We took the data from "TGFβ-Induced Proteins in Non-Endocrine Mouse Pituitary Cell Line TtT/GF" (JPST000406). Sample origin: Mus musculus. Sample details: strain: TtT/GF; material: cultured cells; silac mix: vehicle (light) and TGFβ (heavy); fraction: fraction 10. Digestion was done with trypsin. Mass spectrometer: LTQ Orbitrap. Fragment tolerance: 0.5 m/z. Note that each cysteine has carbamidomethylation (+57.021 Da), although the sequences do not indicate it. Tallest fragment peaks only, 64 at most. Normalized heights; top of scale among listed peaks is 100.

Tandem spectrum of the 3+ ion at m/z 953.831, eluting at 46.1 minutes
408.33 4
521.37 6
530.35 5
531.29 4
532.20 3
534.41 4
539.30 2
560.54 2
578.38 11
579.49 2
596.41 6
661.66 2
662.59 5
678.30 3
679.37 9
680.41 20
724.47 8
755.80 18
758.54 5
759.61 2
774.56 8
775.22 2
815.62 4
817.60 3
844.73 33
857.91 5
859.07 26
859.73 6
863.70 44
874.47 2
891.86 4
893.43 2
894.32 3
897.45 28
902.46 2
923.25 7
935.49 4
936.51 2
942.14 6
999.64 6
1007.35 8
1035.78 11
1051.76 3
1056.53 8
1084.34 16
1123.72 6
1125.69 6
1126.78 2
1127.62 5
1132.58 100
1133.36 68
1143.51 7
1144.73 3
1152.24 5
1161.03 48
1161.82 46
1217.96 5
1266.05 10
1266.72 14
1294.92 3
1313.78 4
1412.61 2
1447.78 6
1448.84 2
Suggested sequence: GLTGPIGPPGPAGAPGDK(+6)GEAGPSGPPGPTGAR(+6) (prob. 99%)
Monoisotopic mass: 2858.4714 Da | Explained intensity: 63% | Bond coverage: 18 of 32 | Neutral mass: 2858.471 Da | Residues the ladder does not order: G1-L2, P5-I6, P11-A12, G13-A14, P15-D17, G19-E20, P26-R33
Peak annotations: 521.37: b6-H2O | 539.30: b6 | 578.38: b7-H2O | 579.49: b7-H2O iso1 | 596.41: b7 | 724.47: y16++ | 755.80: y26+++ | 758.54: y8 | 759.61: y8 iso1 | 815.62: y9 | 844.73: y29+++ | 859.07: y19++ | 863.70: y30+++ | 897.45: y31+++ | 902.46: y10 | 923.25: y21++ | 999.64: y11 | 1007.35: y23++ | 1035.78: y24++ | 1051.76: b25++ | 1056.53: y12 | 1084.34: y25++ | 1127.62: y13 | 1132.58: y26++ | 1143.51: b14 | 1161.03: y27++ | 1266.05: y29++ | 1294.92: y30++ | 1313.78: y15 | 1412.61: b17 | 1447.78: y16 | 1448.84: y16 iso1